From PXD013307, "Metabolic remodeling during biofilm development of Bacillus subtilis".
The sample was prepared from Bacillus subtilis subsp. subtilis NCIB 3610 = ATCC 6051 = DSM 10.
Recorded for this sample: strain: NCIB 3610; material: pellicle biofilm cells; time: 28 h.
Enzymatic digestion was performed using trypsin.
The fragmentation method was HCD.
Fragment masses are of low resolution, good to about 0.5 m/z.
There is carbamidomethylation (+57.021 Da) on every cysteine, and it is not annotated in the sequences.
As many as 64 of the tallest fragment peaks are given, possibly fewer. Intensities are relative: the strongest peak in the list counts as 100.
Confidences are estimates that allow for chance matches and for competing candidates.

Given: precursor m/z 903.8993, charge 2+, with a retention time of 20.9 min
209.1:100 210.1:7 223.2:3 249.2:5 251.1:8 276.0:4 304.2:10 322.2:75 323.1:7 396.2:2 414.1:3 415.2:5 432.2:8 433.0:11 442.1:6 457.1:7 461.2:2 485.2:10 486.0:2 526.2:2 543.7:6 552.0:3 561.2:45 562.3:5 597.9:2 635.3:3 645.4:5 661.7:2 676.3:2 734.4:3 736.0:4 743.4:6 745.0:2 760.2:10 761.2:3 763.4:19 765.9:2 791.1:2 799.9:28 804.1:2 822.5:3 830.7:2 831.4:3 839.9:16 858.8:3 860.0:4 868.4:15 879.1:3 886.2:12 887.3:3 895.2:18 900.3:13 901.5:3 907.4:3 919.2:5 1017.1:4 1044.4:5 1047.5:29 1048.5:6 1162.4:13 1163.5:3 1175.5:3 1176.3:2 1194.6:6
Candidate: AHLYCDFHSDEREK (confidence 0.99)
PTMs: only the fixed ones
Formula: C77H111N23O26S
Matched intensity: 73%
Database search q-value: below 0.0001
Protein match: NAD kinase 2 (nadK2, O34934)
Location: 79-92
Taxon: Bacillus subtilis
Annotation: [(276.0, "y2 +EK"), (432.2, "y3 +R"), (561.2, "y4 +E"), (676.3, "y5 +D"), (763.4, "y6 +S"), (900.3, "y7 +H"), (1047.5, "y8 +F"), (1162.4, "y9 +D"), (661.7, "y10++ +C"), (799.9, "y12++ +LY"), (868.4, "y13++ +H"), (209.1, "b2 +AH"), (322.2, "b3 +L"), (485.2, "b4 +Y"), (760.2, "b6 +CD"), (907.4, "b7 +F"), (1044.4, "b8 +H"), (414.1, "y3-H2O"), (415.2, "y3-NH3"), (304.2, "b3-H2O"), (457.1, "a4"), (895.2, "parent-H2O++"), (486.0, "b4 iso1"), (562.3, "y4 iso1"), (761.2, "b6 iso1"), (901.5, "y7 iso1"), (1048.5, "y8 iso1"), (1163.5, "y9 iso1")]